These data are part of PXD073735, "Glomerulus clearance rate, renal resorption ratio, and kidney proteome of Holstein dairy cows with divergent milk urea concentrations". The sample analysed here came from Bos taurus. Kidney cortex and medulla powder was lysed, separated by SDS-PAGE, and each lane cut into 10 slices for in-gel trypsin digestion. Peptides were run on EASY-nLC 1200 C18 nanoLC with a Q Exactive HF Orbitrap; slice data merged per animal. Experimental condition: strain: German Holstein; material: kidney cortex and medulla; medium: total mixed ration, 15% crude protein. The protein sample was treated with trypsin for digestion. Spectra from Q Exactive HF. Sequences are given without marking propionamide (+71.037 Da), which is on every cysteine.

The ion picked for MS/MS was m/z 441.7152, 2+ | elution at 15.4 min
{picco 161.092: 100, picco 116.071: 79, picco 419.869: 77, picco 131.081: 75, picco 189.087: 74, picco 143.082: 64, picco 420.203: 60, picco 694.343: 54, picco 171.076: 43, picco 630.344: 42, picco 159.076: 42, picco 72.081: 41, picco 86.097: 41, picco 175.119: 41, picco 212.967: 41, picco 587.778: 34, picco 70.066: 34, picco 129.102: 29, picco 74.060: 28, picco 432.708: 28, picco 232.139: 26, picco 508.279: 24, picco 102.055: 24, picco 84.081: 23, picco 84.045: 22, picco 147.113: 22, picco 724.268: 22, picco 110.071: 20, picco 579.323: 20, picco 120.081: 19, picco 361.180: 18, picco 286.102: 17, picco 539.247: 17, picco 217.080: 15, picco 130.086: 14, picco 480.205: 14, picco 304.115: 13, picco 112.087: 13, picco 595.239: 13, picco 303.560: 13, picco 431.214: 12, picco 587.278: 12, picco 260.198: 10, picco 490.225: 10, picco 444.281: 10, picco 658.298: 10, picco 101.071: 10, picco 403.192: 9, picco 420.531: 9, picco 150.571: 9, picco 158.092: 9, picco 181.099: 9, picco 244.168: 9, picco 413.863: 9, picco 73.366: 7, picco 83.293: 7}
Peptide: STDATM[Oxidation]IK, 99%
PTMs: oxidation on M6 | Chemical formula: C35H63N9O15S | Calculated mass: 881.4164 Da | Matched intensity: 38% | Bonds covered: 5 of 7 | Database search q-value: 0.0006 | Observed mass: 881.416 Da | Order taken from the database: S1-T2, T5-M6
Matched peaks:
{picco 161.092: 100 (a2), picco 116.071: 79 (unassigned), picco 419.869: 77 (unassigned), picco 131.081: 75 (unassigned), picco 189.087: 74 (b2), picco 143.082: 64 (unassigned), picco 420.203: 60 (unassigned), picco 694.343: 54 (y6), picco 171.076: 43 (b2-18), picco 630.344: 42 (y6-64), picco 159.076: 42 (unassigned), picco 72.081: 41 (unassigned), picco 86.097: 41 (L/I immonium), picco 175.119: 41 (unassigned), picco 212.967: 41 (unassigned), picco 587.778: 34 (unassigned), picco 70.066: 34 (unassigned), picco 129.102: 29 (y1-18), picco 74.060: 28 (T immonium), picco 432.708: 28 (parent-18(2+)), picco 232.139: 26 (unassigned), picco 508.279: 24 (y4), picco 102.055: 24 (unassigned), picco 84.081: 23 (K-17 immonium), picco 84.045: 22 (unassigned), picco 147.113: 22 (y1), picco 724.268: 22 (unassigned), picco 110.071: 20 (unassigned), picco 579.323: 20 (y5), picco 120.081: 19 (unassigned), picco 361.180: 18 (unassigned), picco 286.102: 17 (b3-18), picco 539.247: 17 (unassigned), picco 217.080: 15 (unassigned), picco 130.086: 14 (y1-17), picco 480.205: 14 (unassigned), picco 304.115: 13 (b3), picco 112.087: 13 (unassigned), picco 595.239: 13 (unassigned), picco 303.560: 13 (unassigned), picco 431.214: 12 (unassigned), picco 587.278: 12 (unassigned), picco 260.198: 10 (y2), picco 490.225: 10 (unassigned), picco 444.281: 10 (y4-64), picco 658.298: 10 (unassigned), picco 101.071: 10 (unassigned), picco 403.192: 9 (unassigned), picco 420.531: 9 (unassigned), picco 150.571: 9 (unassigned), picco 158.092: 9 (unassigned), picco 181.099: 9 (unassigned), picco 244.168: 9 (unassigned), picco 413.863: 9 (unassigned), picco 73.366: 7 (unassigned), picco 83.293: 7 (unassigned)}